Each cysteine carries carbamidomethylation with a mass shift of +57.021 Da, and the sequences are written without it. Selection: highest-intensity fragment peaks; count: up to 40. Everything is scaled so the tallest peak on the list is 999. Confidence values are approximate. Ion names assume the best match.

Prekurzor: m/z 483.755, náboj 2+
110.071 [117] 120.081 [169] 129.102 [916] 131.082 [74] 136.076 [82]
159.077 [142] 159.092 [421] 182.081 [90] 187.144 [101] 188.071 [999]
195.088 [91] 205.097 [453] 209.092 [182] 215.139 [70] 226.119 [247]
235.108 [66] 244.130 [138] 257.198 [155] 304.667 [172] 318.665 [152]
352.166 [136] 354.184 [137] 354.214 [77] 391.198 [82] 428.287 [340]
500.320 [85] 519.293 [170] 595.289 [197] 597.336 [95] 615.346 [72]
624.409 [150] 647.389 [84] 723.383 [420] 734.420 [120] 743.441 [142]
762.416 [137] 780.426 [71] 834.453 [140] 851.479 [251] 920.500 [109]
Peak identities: y1 at 205.097; y2 at 352.166; y4 at 595.289; y5 at 723.383; y6 at 851.479; b2 at 244.130; b4 at 500.320; b5 at 615.346; b6 at 762.416; y6-NH3 at 834.453; b2-H2O at 226.119; b3-H2O at 354.214; b5-H2O at 597.336; a6 at 734.420; internal KDF at 391.198; internal KKDF at 519.293; imm(F) at 120.081; imm(W) at 159.092
Best candidate: DKKKDFW
Certainty: firm
Molecular formula: C46H67N11O12
Calculated monoisotopic mass: 965.4971 Da
Intensity explained: 43%
Observed mass: 965.495 Da
Order not shown by the fragments: none

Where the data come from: The sample analysed here came from Caenorhabditis elegans. Recorded for this sample: strain: syp-4::ha(ie29); gfp::cosa-1(meIs8); genotype: HA-tagged SYP-4, GFP-tagged COSA-1; material: meiotic nuclei from germline; time: young adult (48 hours after L1); medium: peptone-enriched nematode growth medium with E. coli OP50; treatment: bait: anti-HA antibody (SYP-4::HA); extract: anti-HA immunoprecipitation, in-gel digestion. Protein cleavage by chymotrypsin.